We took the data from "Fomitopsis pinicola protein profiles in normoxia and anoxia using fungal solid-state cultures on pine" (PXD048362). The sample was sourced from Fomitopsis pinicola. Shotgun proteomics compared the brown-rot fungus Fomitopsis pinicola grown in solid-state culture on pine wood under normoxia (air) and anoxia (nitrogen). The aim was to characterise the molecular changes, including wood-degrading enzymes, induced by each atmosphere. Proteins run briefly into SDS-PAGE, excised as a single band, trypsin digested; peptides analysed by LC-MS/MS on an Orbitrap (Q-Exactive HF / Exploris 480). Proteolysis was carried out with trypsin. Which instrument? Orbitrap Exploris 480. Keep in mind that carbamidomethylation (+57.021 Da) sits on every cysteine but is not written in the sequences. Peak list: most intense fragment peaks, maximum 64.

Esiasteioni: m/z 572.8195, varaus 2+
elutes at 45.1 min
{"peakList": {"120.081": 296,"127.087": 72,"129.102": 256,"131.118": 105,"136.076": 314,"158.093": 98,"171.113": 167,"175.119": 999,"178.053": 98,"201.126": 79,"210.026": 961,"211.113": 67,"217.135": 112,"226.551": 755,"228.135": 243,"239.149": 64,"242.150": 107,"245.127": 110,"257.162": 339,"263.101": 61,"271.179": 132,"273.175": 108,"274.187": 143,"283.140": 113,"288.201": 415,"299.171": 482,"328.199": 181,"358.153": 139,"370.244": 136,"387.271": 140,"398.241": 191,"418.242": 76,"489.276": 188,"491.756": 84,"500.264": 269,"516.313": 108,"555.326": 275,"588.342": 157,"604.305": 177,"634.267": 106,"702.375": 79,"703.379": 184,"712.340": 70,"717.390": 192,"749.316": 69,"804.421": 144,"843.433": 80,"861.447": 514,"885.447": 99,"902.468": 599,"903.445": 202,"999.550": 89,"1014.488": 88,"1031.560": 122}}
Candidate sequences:
* LGIGTDVAGSVR, very high
Modifications: none; Calculated monoisotopic mass: 1143.6248 Da; Precursor error: -0.3 ppm; Matched intensity: 30%; Precursor neutral mass: 1143.624 Da
Ions assigned:
175.119 y1
861.447 y9
257.162 y2-17
228.135 int GIG
489.276 y5
703.379 y7
171.113 b2
588.342 y6
804.421 y8
274.187 y2
1031.560 y11
158.093 y1-17
843.433 y9-18
418.242 y4